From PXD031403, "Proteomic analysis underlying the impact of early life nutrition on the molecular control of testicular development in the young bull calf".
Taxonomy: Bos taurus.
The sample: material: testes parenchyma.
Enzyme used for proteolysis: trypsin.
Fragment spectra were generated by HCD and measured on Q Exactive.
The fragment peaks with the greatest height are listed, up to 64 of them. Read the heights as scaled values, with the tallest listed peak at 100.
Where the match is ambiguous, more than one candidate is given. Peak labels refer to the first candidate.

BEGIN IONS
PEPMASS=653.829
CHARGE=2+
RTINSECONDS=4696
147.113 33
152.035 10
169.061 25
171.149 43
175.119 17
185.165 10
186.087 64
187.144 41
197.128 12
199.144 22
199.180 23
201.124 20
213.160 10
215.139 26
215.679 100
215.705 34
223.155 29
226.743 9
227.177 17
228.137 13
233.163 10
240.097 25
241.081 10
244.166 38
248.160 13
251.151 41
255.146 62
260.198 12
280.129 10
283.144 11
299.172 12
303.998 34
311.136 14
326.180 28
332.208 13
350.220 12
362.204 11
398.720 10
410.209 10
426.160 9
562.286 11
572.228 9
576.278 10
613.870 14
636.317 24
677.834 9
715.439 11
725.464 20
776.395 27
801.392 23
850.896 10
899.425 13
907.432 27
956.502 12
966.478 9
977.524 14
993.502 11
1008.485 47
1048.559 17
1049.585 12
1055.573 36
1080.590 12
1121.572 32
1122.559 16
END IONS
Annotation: [(147.113, "y1 +K"), (362.204, "y4 +ASG"), (776.395, "y7 +WDL"), (907.432, "y8 +M"), (1008.485, "y9 +T"), (1121.572, "y10 +I"), (186.087, "b2 +GQ"), (299.172, "b3 +I"), (169.061, "b2-17")]
Match: GQITMWDLASGK - 0.99
Mods: none
Molecular formula: C57H91N15O18S
Calculated mass: 1305.6387 Da
Cleavages seen: 6 of 11
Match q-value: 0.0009
Source protein: Vacuolar protein sorting-associated protein 8 homolog (VPS8, A0A3Q1MA47)
Species: Bos taurus
Residues the ladder does not order: G1-Q2, W6-L8, A9-G11